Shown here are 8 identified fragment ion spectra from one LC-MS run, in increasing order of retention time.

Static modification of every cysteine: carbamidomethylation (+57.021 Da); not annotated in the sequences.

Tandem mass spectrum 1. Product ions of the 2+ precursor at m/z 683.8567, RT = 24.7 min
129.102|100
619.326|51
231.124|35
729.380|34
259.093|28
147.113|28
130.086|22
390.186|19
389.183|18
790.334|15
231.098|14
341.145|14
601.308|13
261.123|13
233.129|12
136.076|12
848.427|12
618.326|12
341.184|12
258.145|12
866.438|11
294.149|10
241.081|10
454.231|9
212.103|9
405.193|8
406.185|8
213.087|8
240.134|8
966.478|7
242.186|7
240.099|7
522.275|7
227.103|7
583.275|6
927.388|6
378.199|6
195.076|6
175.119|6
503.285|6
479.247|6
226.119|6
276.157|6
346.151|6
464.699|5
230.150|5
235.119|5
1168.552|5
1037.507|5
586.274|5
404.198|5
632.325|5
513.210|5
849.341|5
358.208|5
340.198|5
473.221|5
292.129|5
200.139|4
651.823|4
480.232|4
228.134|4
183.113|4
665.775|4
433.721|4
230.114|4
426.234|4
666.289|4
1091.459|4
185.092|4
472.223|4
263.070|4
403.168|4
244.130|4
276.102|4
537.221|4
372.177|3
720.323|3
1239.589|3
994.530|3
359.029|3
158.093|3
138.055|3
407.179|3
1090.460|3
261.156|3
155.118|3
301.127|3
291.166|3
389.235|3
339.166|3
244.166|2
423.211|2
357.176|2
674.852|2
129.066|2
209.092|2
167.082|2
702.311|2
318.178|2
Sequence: EEIKHPENLEK as its M+1 isotope, secure
Labelled peaks:
129.102: y1-H2O
619.326: b5-H2O
729.380: y6
259.093: b2
147.113: y1
130.086: y1-NH3
231.098: a2
341.145: int(PEN)
848.427: y7-H2O
258.145: y2-H2O
866.438: y7
241.081: b2-H2O
454.231: int(PENL)
583.275: int(PENLE)
503.285: y4
276.157: y2
632.325: y5
480.232: b8-H2O^2+
433.721: y7^2+
372.177: b3
994.530: y8
389.235: y3
339.166: int(ENL-H2O)
423.211: b7-H2O^2+
357.176: int(ENL)

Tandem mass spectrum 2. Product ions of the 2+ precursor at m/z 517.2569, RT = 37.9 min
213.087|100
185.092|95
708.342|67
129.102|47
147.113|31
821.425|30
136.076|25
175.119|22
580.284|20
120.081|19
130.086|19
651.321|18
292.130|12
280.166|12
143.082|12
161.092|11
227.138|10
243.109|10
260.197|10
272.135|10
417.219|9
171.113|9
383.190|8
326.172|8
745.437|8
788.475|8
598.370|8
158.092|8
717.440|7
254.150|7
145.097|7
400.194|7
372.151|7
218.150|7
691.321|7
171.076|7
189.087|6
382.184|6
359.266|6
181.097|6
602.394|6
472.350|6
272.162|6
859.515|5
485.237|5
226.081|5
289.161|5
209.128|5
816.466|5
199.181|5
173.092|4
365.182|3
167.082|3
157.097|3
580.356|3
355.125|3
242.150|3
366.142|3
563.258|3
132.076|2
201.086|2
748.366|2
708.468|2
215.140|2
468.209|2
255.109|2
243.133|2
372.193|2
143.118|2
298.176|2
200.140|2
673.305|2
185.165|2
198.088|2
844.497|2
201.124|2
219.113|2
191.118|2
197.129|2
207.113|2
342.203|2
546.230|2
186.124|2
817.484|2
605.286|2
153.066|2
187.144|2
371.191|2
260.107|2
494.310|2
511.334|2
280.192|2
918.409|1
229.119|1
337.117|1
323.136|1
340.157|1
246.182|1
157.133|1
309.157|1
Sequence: [Delta:H(2)C(2)]-ADLGAYQNR, probable
Labelled peaks:
213.087: b2
185.092: a2
708.342: y6
821.425: y7
136.076: Y immonium
175.119: y1
580.284: y4
651.321: y5
292.130: int(YQ)
243.109: int(QN)
272.135: y2-NH3
417.219: y3
171.113: int(LG)
383.190: b4
326.172: b3
158.092: y1-NH3
400.194: y3-NH3
691.321: y6-NH3
289.161: y2
365.182: b4-H2O
242.150: int(LGA)
563.258: y4-NH3
143.118: int(LG-CO)
298.176: a3
201.124: int(DL-CO)
229.119: int(DL)

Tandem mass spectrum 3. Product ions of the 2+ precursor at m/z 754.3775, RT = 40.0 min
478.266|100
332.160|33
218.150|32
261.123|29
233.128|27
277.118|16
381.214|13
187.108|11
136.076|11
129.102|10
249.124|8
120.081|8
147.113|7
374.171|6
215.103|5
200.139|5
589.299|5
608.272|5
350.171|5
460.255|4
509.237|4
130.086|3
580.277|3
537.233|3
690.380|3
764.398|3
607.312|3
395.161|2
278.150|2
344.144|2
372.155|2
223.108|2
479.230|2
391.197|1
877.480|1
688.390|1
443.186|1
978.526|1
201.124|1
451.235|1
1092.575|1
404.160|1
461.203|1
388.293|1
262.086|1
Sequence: DVEANTLTCDKIK as its M+1 isotope, probable
Labelled peaks:
187.108: a2
129.102: y1-H2O
147.113: y1
215.103: b2
130.086: y1-NH3
764.398: y6
344.144: b3
877.480: y7
978.526: y8
1092.575: y9
388.293: y3

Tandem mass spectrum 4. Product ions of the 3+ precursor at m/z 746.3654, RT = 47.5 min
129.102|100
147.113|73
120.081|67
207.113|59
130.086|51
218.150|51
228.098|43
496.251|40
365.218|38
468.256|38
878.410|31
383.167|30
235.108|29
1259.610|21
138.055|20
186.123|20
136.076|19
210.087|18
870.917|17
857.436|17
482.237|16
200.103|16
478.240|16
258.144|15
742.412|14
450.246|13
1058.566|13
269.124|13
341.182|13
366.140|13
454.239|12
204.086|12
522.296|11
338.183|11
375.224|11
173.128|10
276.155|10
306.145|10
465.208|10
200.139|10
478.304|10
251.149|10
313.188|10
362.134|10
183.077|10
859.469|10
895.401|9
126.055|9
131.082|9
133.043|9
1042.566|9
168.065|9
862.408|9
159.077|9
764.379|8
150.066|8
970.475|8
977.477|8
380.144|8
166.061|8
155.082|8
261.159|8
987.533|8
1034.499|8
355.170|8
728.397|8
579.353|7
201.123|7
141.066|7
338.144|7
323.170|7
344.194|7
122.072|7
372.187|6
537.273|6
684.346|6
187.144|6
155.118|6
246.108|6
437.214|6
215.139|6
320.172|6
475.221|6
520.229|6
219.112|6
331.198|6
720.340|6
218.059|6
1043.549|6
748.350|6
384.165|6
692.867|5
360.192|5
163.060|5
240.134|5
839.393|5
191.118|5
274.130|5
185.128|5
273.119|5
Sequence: GTSIHPGNNVGCGKDYTLFAK as its M+1 isotope, secure
Labelled peaks:
129.102: y1-H2O
147.113: y1
120.081: F immonium
130.086: y1-NH3
218.150: y2
228.098: b3-H2O
496.251: b5
365.218: y3
468.256: a5
878.410: b9
383.167: int(PGNN)
1259.610: y11
186.123: int(GK)
136.076: Y immonium
870.917: y16^2+
857.436: y7
482.237: int(PGNNV)
478.240: b5-H2O
742.412: y6
269.124: int(PGN)
341.182: b4-H2O
338.183: int(SIH)
200.139: y2-H2O
478.304: y4
251.149: int(IH)
362.134: int(DYT-H2O)
131.082: a2
133.043: C(cam) immonium
1042.566: y9
862.408: y16-NH3^2+
159.077: b2
977.477: b10
380.144: int(DYT)
155.082: int(PG)
261.159: int(LF)
1034.499: b11
579.353: y5
201.123: y2-NH3
141.066: b2-H2O
187.144: int(TL-CO)
246.108: b3
215.139: int(TL)
320.172: int(SIH-H2O)
219.112: int(FA)
218.059: int(GC)
191.118: int(FA-CO)

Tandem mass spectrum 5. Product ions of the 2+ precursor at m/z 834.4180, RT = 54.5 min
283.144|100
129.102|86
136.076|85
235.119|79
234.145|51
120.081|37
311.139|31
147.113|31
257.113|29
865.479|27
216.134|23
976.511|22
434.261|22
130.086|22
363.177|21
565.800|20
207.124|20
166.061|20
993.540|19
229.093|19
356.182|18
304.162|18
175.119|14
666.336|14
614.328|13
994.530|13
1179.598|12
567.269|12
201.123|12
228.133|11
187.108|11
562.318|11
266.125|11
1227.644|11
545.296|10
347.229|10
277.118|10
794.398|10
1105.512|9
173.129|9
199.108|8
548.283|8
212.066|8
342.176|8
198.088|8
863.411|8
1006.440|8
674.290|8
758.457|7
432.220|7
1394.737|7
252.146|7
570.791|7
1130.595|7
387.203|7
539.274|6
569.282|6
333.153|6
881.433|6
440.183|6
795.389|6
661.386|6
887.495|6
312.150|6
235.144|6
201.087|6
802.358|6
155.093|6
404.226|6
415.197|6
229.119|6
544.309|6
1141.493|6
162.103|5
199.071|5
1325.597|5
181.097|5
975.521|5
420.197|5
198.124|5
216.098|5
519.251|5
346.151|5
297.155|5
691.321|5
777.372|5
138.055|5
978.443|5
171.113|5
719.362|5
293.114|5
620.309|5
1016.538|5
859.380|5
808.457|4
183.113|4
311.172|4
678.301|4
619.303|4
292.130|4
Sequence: YFEPHQGFVQSLSK as its M+1 isotope, secure
Labelled peaks:
283.144: a2
129.102: y1-H2O
136.076: Y immonium
235.119: int(PH)
234.145: y2
120.081: F immonium
311.139: b2
147.113: y1
865.479: y8
216.134: y2-H2O
976.511: y9-NH3
434.261: y4
130.086: y1-NH3
363.177: int(PHQ)
565.800: y10^2+
207.124: int(PH-CO)
993.540: y9
666.336: int(PHQGFV)
614.328: y11^2+
567.269: int(PHQGF)
201.123: int(SL)
228.133: int(VQ)
562.318: y5
266.125: int(HQ)
1227.644: y11
545.296: y5-NH3
347.229: y3
277.118: int(FE)
1105.512: b9
173.129: int(SL-CO)
198.088: int(QS-H2O)
1006.440: b8
674.290: b5
1130.595: y10
333.153: int(QGF)
440.183: b3
661.386: y6
802.358: b6
544.309: y5-H2O
975.521: y9-H2O
420.197: int(PHQG)
216.098: int(QS)
978.443: a8
859.380: b7
808.457: y7
183.113: int(SL-H2O)

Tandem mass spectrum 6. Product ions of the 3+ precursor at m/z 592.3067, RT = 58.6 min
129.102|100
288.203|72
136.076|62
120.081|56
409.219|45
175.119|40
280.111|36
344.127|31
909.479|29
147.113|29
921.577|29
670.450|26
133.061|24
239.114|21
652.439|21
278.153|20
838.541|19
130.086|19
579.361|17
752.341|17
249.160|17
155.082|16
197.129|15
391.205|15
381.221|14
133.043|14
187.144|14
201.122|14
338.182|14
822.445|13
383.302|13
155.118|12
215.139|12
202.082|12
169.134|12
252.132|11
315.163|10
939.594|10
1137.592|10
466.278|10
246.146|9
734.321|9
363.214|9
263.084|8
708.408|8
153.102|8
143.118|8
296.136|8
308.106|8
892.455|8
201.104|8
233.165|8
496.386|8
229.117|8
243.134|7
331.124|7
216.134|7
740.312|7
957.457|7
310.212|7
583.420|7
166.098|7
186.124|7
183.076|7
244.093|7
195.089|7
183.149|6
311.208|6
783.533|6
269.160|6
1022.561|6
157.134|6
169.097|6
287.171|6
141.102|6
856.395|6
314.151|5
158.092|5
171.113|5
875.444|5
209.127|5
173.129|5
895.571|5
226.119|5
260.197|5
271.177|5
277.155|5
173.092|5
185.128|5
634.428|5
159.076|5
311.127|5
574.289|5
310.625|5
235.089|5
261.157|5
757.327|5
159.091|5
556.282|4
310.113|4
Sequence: HTGIPMDISNELKYR as its M+1 isotope, secure
Labelled peaks:
136.076: Y immonium
409.219: b4
175.119: y1
344.127: int(PMD)
909.479: y7
239.114: b2
579.361: y4
752.341: b7
391.205: b4-H2O
338.182: y2
822.445: y6
1137.592: y9
466.278: y3
708.408: y5
296.136: b3
892.455: y7-NH3
331.124: int(SNE)
1022.561: y8
158.092: y1-NH3

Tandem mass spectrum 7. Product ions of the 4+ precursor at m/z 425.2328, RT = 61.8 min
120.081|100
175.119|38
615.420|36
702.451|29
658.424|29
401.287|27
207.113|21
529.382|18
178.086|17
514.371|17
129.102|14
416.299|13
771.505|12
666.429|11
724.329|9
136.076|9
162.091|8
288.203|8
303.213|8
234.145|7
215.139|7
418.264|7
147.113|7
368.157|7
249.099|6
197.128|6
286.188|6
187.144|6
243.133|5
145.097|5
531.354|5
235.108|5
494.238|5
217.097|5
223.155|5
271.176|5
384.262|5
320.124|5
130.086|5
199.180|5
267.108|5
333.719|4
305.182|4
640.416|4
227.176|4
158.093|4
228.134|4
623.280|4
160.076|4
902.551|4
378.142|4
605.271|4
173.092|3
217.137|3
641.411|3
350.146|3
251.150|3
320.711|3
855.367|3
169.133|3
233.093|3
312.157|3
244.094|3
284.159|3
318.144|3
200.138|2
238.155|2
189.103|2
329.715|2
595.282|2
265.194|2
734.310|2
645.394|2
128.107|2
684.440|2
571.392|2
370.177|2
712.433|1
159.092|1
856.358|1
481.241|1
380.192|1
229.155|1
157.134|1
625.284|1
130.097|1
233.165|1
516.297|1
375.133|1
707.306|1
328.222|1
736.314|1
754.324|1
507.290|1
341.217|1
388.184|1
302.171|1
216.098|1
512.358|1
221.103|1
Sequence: ATEHINEMIELIKR as its M+1 isotope, secure
Labelled peaks:
175.119: y1
658.424: y5
529.382: y4
416.299: y3
771.505: y6
303.213: y2
368.157: int(TEH)
286.188: y2-NH3
145.097: a2
494.238: int(EHIN)
640.416: y5-H2O
158.093: y1-NH3
902.551: y7
173.092: b2
350.146: int(TEH-H2O)
320.711: y5-H2O^2+
200.138: y3-NH3^2+
329.715: y5^2+
265.194: y4^2+
481.241: int(TEHI)
380.192: int(EHI)
516.297: y8^2+
375.133: int(NEM)
507.290: y8-H2O^2+
512.358: y4-NH3

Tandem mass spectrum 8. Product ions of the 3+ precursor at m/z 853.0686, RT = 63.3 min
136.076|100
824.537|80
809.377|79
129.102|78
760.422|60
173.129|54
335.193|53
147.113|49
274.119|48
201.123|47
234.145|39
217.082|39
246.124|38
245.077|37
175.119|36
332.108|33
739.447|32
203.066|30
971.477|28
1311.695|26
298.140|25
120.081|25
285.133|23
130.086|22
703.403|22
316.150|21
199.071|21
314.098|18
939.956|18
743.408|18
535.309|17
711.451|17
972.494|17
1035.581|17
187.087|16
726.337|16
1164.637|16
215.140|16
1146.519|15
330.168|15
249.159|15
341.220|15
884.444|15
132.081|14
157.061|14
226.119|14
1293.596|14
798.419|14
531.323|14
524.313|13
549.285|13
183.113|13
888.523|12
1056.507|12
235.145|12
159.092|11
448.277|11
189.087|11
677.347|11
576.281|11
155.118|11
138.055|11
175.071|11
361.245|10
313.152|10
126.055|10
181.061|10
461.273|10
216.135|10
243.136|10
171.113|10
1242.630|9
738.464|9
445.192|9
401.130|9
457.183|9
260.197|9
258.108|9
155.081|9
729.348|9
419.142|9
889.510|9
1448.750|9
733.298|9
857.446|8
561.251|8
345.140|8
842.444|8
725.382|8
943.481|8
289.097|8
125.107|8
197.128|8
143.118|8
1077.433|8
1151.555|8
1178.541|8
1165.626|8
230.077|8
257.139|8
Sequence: LSDESEQGDFHFEFKGPASITSK as its M+1 isotope, secure
Labelled peaks:
129.102: y1-H2O
760.422: y8
173.129: a2
335.193: y3
147.113: y1
201.123: b2
234.145: y2
332.108: int(SDE)
1311.695: y12
298.140: b3-H2O
120.081: F immonium
130.086: y1-NH3
703.403: y7
316.150: b3
314.098: int(SDE-H2O)
939.956: y17-NH3^2+
535.309: y5
1035.581: y10
1164.637: y11
884.444: y16^2+
226.119: int(GPA)
798.419: y14^2+
183.113: b2-H2O
888.523: y9
1056.507: y19^2+
159.092: y3-H2O^2+
448.277: y4
313.152: int(GPAS)
216.135: y2-H2O
445.192: b4
457.183: int(GDFH)
419.142: int(SDES)
1448.750: y13
345.140: int(SEQ)
1178.541: y21^2+

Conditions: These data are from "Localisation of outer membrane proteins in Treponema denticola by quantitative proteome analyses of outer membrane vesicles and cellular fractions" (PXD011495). The specimen is from Treponema denticola ATCC 35405. Conditions of this sample: strain: ATCC 35405. Proteolytic enzyme: trypsin. Instrument | Q Exactive.